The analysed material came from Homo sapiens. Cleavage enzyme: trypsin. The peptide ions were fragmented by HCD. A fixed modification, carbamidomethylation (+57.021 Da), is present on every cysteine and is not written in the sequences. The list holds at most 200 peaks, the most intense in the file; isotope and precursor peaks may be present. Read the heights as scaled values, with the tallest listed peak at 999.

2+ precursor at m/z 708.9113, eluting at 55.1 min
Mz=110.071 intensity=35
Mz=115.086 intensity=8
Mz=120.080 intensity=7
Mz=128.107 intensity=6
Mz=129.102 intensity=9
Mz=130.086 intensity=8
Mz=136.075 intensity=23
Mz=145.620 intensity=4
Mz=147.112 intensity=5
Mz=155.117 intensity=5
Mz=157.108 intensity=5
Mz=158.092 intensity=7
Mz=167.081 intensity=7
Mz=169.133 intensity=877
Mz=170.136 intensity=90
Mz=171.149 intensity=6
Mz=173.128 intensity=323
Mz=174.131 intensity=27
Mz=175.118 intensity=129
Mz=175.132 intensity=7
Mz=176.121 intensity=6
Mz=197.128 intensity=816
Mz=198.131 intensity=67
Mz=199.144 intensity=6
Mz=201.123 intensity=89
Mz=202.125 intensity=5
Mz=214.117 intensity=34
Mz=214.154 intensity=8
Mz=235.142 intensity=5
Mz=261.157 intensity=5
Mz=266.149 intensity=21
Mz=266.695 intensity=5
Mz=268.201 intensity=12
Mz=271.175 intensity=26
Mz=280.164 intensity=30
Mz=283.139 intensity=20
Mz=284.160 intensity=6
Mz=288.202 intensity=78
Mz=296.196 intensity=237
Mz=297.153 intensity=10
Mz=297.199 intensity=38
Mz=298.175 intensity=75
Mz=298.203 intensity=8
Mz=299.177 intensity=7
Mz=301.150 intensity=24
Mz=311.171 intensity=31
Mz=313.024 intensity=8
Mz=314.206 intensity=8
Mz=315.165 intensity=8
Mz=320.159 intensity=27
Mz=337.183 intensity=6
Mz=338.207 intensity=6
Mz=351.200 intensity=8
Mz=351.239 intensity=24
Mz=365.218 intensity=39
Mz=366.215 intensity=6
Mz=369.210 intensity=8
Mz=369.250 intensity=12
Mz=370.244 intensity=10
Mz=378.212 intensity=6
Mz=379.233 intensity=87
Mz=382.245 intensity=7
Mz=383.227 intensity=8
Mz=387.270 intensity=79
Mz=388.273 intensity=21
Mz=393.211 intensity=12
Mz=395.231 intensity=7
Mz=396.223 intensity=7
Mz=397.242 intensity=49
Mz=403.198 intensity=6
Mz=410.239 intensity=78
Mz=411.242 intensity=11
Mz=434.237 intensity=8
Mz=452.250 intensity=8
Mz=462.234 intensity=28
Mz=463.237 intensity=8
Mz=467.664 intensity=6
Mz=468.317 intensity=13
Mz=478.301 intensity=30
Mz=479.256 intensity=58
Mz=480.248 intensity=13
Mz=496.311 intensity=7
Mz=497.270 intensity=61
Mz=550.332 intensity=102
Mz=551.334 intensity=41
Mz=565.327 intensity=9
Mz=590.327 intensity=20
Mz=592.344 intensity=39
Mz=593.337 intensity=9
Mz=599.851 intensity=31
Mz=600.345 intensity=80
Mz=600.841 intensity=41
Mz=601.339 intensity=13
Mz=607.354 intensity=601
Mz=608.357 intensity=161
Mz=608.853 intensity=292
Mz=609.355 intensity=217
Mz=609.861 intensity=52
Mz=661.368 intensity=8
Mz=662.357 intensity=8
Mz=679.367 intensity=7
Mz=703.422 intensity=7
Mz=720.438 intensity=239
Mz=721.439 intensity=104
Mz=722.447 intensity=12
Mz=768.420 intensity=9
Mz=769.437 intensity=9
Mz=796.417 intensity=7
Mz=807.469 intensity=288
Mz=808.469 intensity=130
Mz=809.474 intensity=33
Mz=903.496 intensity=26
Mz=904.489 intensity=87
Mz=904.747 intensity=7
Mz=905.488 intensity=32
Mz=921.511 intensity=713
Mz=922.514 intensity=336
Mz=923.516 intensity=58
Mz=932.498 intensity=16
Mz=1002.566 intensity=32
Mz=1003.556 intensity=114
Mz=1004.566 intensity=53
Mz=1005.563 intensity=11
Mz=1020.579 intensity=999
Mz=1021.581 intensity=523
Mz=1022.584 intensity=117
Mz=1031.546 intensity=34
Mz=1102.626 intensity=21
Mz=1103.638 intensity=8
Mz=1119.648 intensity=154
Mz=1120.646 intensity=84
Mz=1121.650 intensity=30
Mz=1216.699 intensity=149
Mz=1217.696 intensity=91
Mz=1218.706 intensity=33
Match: SLPVVNSIGYVLR
Conf.: very strong, 99%
Molecular formula: C65H109N17O18; Error: -4.0 ppm; Share of listed intensity explained: 94%; Bonds covered: 11 of 12; Stretches of unproven order: S1-L2
Annotation:
175.12  y1+
288.20  y2+
387.27  y3+
550.33  y4+
607.35  y5+
720.44  y6+
807.47  y7+
921.51  y8+
1020.58  y9+
1119.65  y10+
1216.70  y11+
608.85  y11++
201.12  b2+
298.18  b3+
397.24  b4+
496.31  b5+
157.11  y1-H2O+
158.09  y1-NH3+
271.18  y2-NH3+
370.24  y3-NH3+
590.33  y5-NH3+
395.23  y7-H2O++
903.50  y8-H2O+
904.49  y8-NH3+
452.25  y8-H2O++
1002.57  y9-H2O+
1003.56  y9-NH3+
1102.63  y10-NH3+
599.85  y11-H2O++
600.35  y11-NH3++
280.16  b3-H2O+
379.23  b4-H2O+
478.30  b5-H2O+
592.34  b6-H2O+
173.13  a2+
369.25  a4+
468.32  a5+
169.13  internal PV-CO
171.15  internal VV-CO
197.13  internal PV
199.14  internal VV
214.12  internal VN
283.14  internal VNS-H2O
296.20  internal PVV
297.15  internal NSI-H2O
301.15  internal VNS
315.17  internal NSI
320.16  internal GYV
410.24  internal PVVN
497.27  internal PVVNS
136.08  imm(Y)
170.14  internal PV-CO isotope
174.13  a2+ isotope
176.12  y1+ isotope
198.13  internal PV isotope
202.13  b2+ isotope
297.20  internal PVV isotope
298.20  internal PVV 2nd isotope
299.18  b3+ isotope
388.27  y3+ isotope
411.24  internal PVVN isotope
551.33  y4+ isotope
608.36  y5+ isotope
609.36  y11++ isotope
609.86  y11++ 2nd isotope
721.44  y6+ isotope
722.45  y6+ 2nd isotope
808.47  y7+ isotope
809.47  y7+ 2nd isotope
905.49  y8-NH3+ isotope
922.51  y8+ isotope
923.52  y8+ 2nd isotope
1004.57  y9-NH3+ isotope
1005.56  y9-NH3+ 2nd isotope
1021.58  y9+ isotope
1022.58  y9+ 2nd isotope
1103.64  y10-NH3+ isotope
1120.65  y10+ isotope
1121.65  y10+ 2nd isotope
1217.70  y11+ isotope
1218.71  y11+ 2nd isotope